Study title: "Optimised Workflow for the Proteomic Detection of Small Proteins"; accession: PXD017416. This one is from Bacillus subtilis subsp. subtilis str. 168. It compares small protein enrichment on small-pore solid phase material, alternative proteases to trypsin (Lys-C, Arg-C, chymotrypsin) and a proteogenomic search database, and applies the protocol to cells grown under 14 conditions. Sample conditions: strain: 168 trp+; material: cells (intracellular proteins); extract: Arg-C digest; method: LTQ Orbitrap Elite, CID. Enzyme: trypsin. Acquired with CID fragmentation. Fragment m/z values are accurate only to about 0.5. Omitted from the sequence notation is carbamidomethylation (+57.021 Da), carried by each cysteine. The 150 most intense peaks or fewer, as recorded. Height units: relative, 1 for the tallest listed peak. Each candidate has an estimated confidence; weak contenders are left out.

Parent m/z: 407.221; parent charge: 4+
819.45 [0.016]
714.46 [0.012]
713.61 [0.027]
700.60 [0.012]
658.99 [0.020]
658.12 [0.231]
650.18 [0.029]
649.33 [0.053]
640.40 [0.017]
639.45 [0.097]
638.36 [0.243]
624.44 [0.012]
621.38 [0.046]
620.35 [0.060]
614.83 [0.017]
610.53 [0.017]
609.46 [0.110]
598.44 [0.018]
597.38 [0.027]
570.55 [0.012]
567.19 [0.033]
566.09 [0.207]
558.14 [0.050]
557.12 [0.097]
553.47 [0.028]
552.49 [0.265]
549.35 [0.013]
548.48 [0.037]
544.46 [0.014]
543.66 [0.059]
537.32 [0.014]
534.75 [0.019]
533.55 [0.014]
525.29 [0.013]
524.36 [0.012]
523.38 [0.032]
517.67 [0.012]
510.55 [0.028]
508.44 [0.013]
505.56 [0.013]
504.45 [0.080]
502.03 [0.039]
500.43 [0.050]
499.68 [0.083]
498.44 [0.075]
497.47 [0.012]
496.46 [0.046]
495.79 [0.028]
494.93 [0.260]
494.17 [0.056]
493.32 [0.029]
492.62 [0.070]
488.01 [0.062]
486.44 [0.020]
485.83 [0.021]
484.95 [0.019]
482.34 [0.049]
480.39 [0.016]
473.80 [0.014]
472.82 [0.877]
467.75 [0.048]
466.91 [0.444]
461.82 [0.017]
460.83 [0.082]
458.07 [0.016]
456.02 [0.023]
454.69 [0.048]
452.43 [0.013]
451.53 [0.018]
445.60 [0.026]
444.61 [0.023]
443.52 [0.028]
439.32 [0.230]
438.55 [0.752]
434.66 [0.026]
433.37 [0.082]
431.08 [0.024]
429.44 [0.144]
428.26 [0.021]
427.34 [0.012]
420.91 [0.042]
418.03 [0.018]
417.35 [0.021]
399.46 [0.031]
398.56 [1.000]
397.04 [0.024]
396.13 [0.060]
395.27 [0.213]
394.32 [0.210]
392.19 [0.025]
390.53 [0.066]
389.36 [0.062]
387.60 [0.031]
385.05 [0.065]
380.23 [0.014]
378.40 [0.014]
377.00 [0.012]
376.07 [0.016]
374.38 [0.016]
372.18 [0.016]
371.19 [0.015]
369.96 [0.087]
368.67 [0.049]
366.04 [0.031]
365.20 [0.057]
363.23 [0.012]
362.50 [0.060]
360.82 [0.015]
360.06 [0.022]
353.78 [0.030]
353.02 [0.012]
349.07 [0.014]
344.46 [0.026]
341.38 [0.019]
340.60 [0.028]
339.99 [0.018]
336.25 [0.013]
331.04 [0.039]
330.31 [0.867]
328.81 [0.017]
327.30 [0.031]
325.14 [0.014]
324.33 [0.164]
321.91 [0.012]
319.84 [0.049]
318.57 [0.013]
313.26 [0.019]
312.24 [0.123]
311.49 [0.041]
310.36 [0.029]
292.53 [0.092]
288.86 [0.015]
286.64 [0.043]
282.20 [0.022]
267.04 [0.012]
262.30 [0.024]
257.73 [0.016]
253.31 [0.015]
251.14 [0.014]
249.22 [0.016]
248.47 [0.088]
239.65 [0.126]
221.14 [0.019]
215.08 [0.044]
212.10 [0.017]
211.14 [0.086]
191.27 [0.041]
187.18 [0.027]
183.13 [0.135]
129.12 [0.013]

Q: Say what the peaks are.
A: y3 +FTK = 395.27 | y6²⁺ +NKT = 369.96 | y7²⁺ +H = 438.55 | y8²⁺ +I = 494.93 | y8³⁺ = 330.31 | y9²⁺ +D = 552.49 | y10²⁺ +N = 609.46 | y11²⁺ +P = 658.12 | y12³⁺ +T = 472.82 | b2 +PL = 211.14 | b3 +T = 312.24 | b5 +PN = 523.38 | b6 +D = 638.36 | b10²⁺ = 566.09 | y7-H2O²⁺ = 429.44 | b6-H2O = 620.35 | a2 = 183.13 | y3+i = 396.13 | b5+i = 524.36 | b6+i = 639.45

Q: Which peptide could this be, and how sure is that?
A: PLTPNDIHNKTFTK (prob. 99%)

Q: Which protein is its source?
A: Septum site-determining protein DivIVA (divIVA, P71021), residues 2 to 15.

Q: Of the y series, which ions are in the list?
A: y3, y6, y7, y8, y9, y10, y11 and y12.

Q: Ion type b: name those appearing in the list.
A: b2, b3, b5, b6 and b10.